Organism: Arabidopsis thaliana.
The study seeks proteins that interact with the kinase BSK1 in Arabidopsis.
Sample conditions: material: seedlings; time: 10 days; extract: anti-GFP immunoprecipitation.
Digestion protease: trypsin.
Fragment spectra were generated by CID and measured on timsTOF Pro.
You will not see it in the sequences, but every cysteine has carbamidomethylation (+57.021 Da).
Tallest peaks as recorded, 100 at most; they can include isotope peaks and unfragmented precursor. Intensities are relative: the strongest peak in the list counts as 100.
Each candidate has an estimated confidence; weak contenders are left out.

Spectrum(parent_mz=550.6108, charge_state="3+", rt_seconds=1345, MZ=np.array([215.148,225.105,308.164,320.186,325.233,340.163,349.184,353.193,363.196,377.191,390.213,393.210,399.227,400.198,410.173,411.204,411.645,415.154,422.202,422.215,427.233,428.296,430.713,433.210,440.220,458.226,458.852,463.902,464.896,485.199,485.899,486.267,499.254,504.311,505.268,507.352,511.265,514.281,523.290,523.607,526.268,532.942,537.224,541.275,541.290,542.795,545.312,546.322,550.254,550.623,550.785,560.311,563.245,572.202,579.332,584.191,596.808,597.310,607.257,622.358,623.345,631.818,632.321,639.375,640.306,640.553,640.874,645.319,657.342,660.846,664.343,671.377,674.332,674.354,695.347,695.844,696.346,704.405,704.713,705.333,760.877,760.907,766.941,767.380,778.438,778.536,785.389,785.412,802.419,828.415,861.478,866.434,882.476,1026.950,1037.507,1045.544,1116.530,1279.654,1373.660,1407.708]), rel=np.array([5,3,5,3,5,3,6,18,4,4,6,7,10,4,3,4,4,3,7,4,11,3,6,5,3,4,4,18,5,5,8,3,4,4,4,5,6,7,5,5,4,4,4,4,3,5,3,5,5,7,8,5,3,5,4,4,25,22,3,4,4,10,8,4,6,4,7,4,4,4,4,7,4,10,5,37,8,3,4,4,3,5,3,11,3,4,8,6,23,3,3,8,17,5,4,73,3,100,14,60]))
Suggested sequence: ELQSFYSGVHGNRR - very strong
Modified residues: none; Elemental formula: C71H108N24O22; Calculated mass: 1648.8070 Da; Mass error: +2.2 ppm; Explained intensity: 45%; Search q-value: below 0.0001; Measured neutral mass: 1648.811 Da; Residues whose order the peaks leave open: S7-R14
Annotated peaks:
- b4-H2O, 440.220
- b4, 458.226
- y10++, 596.808
- y10++ isotope, 597.310
- y11-NH3++, 631.818
- y11-NH3++ isotope, 632.321
- y12-H2O++, 695.347
- y12-NH3++, 695.844
- y12-NH3++ isotope, 696.346
- y13++, 760.907
- y8, 882.476
- y9, 1045.544
- y11, 1279.654
- y12, 1407.708